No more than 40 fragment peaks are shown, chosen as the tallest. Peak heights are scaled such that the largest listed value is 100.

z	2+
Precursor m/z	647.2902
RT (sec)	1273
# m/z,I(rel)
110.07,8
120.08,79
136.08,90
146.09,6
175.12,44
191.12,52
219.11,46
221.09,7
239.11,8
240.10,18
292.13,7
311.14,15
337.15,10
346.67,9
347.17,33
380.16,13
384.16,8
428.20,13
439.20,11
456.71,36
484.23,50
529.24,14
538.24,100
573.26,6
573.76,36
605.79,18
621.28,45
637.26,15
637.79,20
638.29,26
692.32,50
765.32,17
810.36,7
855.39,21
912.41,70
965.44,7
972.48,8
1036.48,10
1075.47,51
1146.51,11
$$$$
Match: FAYGYAHHGDR (0.99)
Calculated mass: 1292.5687 Da
Precursor error: -2.2 ppm
Bond coverage: 9 of 10
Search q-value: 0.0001
Observed mass: 1292.566 Da
Stretches of unproven order: G9-D10
Peak labels: 110.07 immonium H, 120.08 immonium F, 136.08 immonium Y, 175.12 y1, 191.12 a2, 219.11 b2, 221.09 internal-YG, 292.13 internal-AYG, 311.14 y5 2+, 346.67 y6 2+, 347.17 y3, 384.16 internal-YGY, 428.20 y7 2+, 439.20 b4, 456.71 y8 2+, 484.23 y4, 529.24 y9-H2O 2+, 538.24 y9 2+, 573.76 y10 2+, 621.28 y5, 638.29 p-H2O 2+, 692.32 y6, 810.36 b7, 855.39 y7, 912.41 y8, 1075.47 y9, 1146.51 y10
Apparently also in the isolation window: QQASIQGM[+15.9949]EER/2 at m/z 646.80, with 637.26 y5, 765.32 y6, 965.44 y8, 1036.48 y9

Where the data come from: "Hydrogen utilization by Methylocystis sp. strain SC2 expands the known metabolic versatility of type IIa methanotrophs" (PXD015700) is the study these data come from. The sample comes from Methylocystis hydrogenophila. Protein digestion was performed with trypsin. Note that the instrument was Q Exactive.